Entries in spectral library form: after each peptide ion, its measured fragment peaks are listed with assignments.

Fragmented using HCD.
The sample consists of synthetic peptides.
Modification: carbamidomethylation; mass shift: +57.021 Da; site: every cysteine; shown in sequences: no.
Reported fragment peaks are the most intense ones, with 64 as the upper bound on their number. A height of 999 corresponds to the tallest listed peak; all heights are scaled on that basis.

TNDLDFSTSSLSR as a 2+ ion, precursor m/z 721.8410
113.035 24
129.066 33
171.076 23
175.119 53 y1
181.061 24
185.165 46
188.103 39 a2
198.087 24 b2-H2O
199.071 34 b2-NH3
201.123 22 int SL
213.160 22
216.098 398 b2
229.118 21 int DL
230.077 29 int ND
262.151 232 y2
313.114 43 b3-H2O
314.098 71 b3-NH3
331.125 915 b3
343.161 31 int NDL
344.144 44 int DLD
375.235 90 y3
399.187 137
416.214 162 a4
426.198 39 b4-H2O
427.181 56 b4-NH3
444.209 226 b4
458.188 41 int NDLD
462.267 146 y4
514.213 21
524.197 44
541.225 81 b5-H2O
542.208 113 b5-NH3
549.299 247 y5
559.235 305 b5
593.220 33
650.346 348 y6
661.281 38
671.259 23
671.323 26 y12(2+)
678.310 37 a6
686.648 25
688.294 66 b6-H2O
689.278 57 b6-NH3
695.317 32
701.359 39
703.832 73
704.328 96
706.304 118 b6
712.837 145 precursor-H2O(2+)
713.333 206 precursor-NH3(2+)
737.378 839 y7
775.328 21 b7-H2O
776.314 26 b7-NH3
793.334 52 b7
884.447 770 y8
894.380 21 b8
968.464 23
976.968 122
981.464 27 y9-H2O
999.474 999 y9
1112.558 275 y10
1209.578 20 y11-H2O
1227.585 403 y11
1352.602 32
Probability: 0.99

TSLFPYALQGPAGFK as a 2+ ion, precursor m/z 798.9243
120.081 21 imm(F)
147.113 15 y1
171.076 13 b2-H2O
189.087 42 b2
201.123 10 int SL
233.128 10
233.164 26 int LF-CO
261.159 17 int LF
284.160 347 b3-H2O
302.171 348 b3
318.144 11
332.161 18 int PYA
348.192 10 int SLF
351.202 18 y3
403.233 11
404.216 24
421.244 170 a4
431.228 38 b4-H2O
445.244 11 int SLFP
449.239 165 b4
519.293 27 y5
546.291 13 b5
573.303 13 int PYALQ
574.808 415 y11(2+)
648.342 251 y12(2+)
687.346 18 y7-NH3
704.372 56 y7
704.889 21 y13(2+)
762.378 17 b7-H2O
780.390 16 b7
789.868 16
790.422 12
817.456 90 y8
888.493 80 y9
1021.534 15 b9
1051.555 55 y10
1148.609 999 y11
1295.677 94 y12
1408.754 14 y13
Probability: 0.99